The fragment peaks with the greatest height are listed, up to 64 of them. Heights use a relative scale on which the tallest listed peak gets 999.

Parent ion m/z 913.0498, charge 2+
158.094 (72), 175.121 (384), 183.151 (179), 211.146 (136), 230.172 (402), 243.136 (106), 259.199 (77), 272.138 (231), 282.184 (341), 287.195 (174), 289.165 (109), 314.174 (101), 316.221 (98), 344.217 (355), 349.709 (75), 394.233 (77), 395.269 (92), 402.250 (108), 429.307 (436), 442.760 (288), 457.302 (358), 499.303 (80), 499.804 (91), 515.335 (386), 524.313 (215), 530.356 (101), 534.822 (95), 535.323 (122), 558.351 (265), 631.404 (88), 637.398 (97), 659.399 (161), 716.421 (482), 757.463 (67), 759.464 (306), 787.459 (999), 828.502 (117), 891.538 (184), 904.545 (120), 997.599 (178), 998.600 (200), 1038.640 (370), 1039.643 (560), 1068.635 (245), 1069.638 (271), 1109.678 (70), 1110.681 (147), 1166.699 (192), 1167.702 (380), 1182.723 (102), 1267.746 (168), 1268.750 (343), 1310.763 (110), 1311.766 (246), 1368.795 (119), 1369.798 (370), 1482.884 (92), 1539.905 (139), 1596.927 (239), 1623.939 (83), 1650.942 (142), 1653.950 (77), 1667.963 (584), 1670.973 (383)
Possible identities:
* (tmt)-GGLTTGAPIALEIINR: 0.99
Elemental formula: C78[13C]4H142N21[15N]O24
Calculated monoisotopic mass: 1824.0672 Da
Precursor error: +9.8 ppm
Share of listed intensity explained: 64%
Cleavages seen: 13 of 15
Protein: Chorismate synthase (aroC, B8FQ92)
Ions assigned:
* 158.094 = y(1)-NH3
* 175.121 = y(1)
* 183.151 = internal-PI-CO
* 211.146 = internal-PI
* 230.172 = whole tag
* 243.136 = internal-LE
* 259.199 = a(1)
* 272.138 = y(2)-NH3
* 282.184 = internal-API
* 287.195 = b(1)
* 289.165 = y(2)
* 314.174 = internal-ALE
* 316.221 = a(2)
* 344.217 = b(2)
* 395.269 = internal-PIAL
* 402.250 = y(3)
* 429.307 = a(3)
* 457.302 = b(3)
* 515.335 = y(4)
* 524.313 = internal-PIALE
* 530.356 = a(4)
* 558.351 = b(4)
* 631.404 = a(5)
* 637.398 = internal-PIALEI
* 659.399 = b(5)
* 716.421 = b(6)
* 757.463 = y(6)
* 759.464 = a(7)
* 787.459 = b(7)
* 828.502 = y(7)
* 997.599 = b(9)
* 998.600 = b(9) 13C
* 1038.640 = y(9)
* 1068.635 = b(10)
* 1069.638 = b(10) 13C
* 1109.678 = y(10)
* 1166.699 = y(11)
* 1267.746 = y(12)
* 1310.763 = b(12)
* 1368.795 = y(13)

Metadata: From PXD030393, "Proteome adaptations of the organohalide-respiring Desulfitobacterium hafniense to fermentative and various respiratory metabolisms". The sample is from Desulfitobacterium hafniense DCB-2. The proteins had been digested by trypsin. Instrument: Orbitrap Fusion Lumos, HCD.